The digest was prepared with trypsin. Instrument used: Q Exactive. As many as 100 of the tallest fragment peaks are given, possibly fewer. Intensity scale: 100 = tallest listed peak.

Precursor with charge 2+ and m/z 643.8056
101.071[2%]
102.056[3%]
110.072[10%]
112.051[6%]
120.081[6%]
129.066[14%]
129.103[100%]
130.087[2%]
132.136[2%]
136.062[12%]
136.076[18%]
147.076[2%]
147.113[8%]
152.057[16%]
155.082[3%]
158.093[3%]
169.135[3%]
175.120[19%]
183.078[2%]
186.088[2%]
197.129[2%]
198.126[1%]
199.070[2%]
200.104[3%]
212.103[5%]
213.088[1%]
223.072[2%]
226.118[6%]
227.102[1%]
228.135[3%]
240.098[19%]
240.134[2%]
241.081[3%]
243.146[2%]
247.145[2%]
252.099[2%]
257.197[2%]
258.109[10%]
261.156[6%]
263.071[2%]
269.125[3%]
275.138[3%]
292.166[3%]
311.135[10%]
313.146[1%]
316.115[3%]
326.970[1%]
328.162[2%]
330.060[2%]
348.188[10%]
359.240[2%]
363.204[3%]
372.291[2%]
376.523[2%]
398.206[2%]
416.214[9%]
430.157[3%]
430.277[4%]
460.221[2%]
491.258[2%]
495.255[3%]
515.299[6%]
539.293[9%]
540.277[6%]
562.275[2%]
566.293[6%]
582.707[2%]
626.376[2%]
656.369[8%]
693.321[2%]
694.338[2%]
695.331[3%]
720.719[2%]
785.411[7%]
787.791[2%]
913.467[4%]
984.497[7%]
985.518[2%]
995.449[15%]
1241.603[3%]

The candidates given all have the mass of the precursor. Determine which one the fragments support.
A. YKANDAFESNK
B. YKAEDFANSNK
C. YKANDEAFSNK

Candidate C: YKANDEAFSNK. b and y ions that find a matching peak: 8 for A, 7 for B and 10 for C.

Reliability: 99%
Peaks accounted for: {"102.056": "imm(E)", "120.081": "imm(F)", "129.103": "y1-H2O", "130.087": "y1-NH3", "136.076": "imm(Y)", "147.113": "y1", "243.146": "y2-H2O", "261.156": "y2", "275.138": "b2-NH3", "292.166": "b2", "348.188": "y3", "363.204": "b3", "460.221": "b4-NH3", "495.255": "y4", "562.275": "y10²⁺", "566.293": "y5", "695.331": "y6", "995.449": "y9"}